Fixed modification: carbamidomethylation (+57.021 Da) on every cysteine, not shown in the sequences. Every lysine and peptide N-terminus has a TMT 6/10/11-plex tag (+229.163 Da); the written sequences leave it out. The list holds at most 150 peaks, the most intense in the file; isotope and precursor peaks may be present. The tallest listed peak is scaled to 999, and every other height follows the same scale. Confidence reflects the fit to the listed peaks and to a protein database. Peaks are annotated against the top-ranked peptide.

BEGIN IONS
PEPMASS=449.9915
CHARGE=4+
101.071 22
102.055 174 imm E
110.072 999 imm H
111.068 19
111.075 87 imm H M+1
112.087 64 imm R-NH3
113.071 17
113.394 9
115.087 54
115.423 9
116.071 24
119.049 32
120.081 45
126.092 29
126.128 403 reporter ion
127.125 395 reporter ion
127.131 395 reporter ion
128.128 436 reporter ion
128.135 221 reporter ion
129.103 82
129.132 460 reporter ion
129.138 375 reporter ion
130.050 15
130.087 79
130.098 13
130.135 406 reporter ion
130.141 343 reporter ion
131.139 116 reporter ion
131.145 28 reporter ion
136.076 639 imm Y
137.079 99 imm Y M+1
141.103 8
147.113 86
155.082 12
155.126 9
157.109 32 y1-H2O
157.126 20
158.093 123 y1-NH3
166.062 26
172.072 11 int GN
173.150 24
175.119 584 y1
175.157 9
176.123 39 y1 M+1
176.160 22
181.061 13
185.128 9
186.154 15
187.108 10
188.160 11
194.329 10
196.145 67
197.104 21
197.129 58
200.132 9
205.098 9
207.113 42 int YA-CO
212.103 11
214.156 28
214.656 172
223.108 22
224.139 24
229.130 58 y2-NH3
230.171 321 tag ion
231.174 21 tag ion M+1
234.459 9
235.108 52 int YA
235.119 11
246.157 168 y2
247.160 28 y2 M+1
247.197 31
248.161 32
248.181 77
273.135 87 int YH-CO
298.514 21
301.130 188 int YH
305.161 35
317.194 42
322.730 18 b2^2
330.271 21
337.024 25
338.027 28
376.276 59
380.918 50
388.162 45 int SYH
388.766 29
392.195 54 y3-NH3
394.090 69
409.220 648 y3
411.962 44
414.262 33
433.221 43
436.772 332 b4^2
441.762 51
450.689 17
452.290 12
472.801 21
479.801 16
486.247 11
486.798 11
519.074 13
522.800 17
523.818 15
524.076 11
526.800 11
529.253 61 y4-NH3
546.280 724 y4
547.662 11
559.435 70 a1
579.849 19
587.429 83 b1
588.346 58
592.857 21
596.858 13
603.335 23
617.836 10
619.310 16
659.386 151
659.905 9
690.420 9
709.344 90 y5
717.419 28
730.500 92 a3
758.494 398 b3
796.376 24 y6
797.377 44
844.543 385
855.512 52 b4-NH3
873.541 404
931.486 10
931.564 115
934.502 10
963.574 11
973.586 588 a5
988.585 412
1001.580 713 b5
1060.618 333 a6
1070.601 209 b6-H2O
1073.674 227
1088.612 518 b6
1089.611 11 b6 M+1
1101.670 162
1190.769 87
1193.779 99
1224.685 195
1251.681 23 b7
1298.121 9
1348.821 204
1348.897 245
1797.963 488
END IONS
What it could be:
1. KGNNESYHYAR	confident
Mods: only the fixed ones
Elemental formula: C73[13C]8H123N21[15N]2O23
Intensity explained: 69%
Bonds covered: 10 of 10
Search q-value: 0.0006
From protein: 1,4-alpha-glucan-branching enzyme (GBE1, Q04446)
Protein positions: 554-564
Precursor neutral mass: 1795.937 Da
Residues the ladder does not order: none

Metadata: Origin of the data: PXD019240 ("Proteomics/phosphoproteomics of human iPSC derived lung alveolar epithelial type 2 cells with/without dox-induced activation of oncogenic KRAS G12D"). The origin of the sample is Homo sapiens. Recorded for this sample: strain: iPSC line with NKX2-1 GFP and SFTPC tdTomato reporters; material: iPSC-derived alveolar epithelial type 2 cells; genotype: doxycycline-inducible KRAS G12D in AAVS1; extract: whole proteome; tmt mix: doxycycline vs vehicle. Enzyme: trypsin. Note that the instrument was Q Exactive HF-X. Fragment peaks have been charge-reduced to 1+ wherever their charge could be determined.